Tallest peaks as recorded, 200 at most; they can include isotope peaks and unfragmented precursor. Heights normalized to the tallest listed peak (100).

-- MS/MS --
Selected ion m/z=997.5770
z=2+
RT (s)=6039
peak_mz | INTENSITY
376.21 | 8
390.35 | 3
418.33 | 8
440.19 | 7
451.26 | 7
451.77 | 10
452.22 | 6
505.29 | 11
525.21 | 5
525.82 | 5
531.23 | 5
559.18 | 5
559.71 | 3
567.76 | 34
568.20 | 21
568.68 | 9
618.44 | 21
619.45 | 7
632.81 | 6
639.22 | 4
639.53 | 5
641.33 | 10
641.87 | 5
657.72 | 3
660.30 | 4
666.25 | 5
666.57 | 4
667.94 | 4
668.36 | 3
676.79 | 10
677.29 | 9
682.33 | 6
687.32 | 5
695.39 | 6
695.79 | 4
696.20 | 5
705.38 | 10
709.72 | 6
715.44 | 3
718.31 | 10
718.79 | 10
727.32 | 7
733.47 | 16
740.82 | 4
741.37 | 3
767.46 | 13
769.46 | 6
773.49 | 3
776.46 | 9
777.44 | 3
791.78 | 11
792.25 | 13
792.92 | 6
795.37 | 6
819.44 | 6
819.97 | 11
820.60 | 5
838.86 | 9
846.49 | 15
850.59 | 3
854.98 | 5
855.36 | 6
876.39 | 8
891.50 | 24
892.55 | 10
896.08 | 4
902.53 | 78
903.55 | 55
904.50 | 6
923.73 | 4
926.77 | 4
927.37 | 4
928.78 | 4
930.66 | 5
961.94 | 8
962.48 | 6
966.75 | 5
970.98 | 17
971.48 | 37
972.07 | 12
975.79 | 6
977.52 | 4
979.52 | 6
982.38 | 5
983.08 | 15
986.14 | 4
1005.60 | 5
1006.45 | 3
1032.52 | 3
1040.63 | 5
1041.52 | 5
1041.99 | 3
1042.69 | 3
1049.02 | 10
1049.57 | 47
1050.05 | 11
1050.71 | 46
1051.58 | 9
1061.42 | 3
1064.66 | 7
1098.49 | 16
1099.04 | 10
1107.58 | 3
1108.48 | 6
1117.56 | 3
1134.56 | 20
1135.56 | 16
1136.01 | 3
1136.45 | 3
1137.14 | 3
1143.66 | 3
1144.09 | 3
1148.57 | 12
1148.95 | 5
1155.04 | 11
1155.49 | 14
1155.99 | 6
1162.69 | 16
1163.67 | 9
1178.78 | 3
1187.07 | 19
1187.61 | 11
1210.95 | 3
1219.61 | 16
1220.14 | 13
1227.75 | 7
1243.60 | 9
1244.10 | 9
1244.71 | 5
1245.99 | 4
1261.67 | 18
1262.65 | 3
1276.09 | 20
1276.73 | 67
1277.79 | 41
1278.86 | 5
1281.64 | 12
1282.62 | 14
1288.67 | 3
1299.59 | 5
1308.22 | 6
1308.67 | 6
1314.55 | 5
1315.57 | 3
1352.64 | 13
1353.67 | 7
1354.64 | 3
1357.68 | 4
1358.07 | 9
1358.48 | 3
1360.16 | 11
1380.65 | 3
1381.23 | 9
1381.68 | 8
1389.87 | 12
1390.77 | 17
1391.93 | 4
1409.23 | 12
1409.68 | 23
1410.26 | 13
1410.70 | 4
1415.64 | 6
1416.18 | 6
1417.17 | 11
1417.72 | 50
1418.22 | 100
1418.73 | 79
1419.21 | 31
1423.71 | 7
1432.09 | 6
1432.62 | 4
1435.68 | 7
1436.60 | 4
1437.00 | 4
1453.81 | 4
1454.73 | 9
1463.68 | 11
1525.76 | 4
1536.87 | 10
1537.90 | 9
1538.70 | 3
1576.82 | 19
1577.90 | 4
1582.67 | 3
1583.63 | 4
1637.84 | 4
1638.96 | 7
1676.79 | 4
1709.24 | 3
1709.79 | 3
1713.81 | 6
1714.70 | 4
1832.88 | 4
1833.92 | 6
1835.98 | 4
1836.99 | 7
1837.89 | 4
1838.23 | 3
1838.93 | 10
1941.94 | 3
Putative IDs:
1. [+304.2071]-IISDIFAYTSQK[+304.2071] | 0.90
PTMs: a TMTpro tag on the N-terminus and a TMTpro tag on K12; Formula: C80[13C]14H150N16[15N]4O26; Bond coverage: 9 of 11; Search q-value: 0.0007; Residues the ladder does not order: F6-A7, T9-S10
Fragment matches:
390.35 → a1
418.33 → b1
451.26 → y1
531.23 → b2
618.44 → b3
619.45 → b3 isotope
705.38 → a4
715.44 → b4-18
733.47 → b4
767.46 → y4
846.49 → b5
930.66 → y5
1064.66 → b7
1148.57 → y7
1227.75 → b8
1243.60 → y8-18
1261.67 → y8
1262.65 → y8 isotope
1415.64 → b10
1463.68 → y10
1525.76 → b11-18
1576.82 → y11
1577.90 → y11 isotope

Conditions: Biological source: Streptomyces formicae. Sample conditions: material: whole-cell biomass; medium: SFM agar; time: 5 days growth. The sample was digested using trypsin. Spectra were recorded on Orbitrap Eclipse using CID fragmentation. MS2 resolution: low (0.5 m/z tolerance).